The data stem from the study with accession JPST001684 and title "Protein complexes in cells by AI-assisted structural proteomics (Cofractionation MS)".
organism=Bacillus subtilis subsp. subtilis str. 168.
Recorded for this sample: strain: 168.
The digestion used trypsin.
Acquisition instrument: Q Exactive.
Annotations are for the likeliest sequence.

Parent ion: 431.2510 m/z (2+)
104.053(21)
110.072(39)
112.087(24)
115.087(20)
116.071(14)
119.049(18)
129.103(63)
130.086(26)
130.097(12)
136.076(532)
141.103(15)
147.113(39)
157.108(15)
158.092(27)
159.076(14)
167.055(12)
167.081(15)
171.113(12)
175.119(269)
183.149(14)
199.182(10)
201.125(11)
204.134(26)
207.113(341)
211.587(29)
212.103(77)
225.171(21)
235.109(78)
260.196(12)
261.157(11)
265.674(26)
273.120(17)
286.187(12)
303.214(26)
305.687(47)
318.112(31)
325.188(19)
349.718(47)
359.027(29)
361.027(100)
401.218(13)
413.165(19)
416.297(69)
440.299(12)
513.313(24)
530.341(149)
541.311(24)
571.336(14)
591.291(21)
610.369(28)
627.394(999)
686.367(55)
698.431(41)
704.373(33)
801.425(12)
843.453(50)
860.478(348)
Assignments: y(1) (175.119); y(2) (303.214); y(3) (416.297); y(4) (530.341); y(4)++ (265.674); y(5) (627.394); y(6) (698.431); y(6)++ (349.718); b(2) (235.109); y(1)-H2O (157.108); y(1)-NH3 (158.092); y(2)-NH3 (286.187); y(4)-NH3 (513.313); y(5)-NH3 (610.369); y(5)-NH3++ (305.687); a(2) (207.113); int(PN) (212.103); int(PNI) (325.188); imm R-NH3 (112.087); imm Y (136.076)
ID: YAPNIKR
Confidence: 99%
Elemental formula: C39H64N12O10
Calculated mass: 860.4868 Da
Intensity explained: 70%
Backbone bonds with an ion: 6 of 6
Taxon: Bacillus subtilis
Precursor neutral mass: 860.487 Da
Termini: one end was not made by the enzyme
Stretches of unproven order: none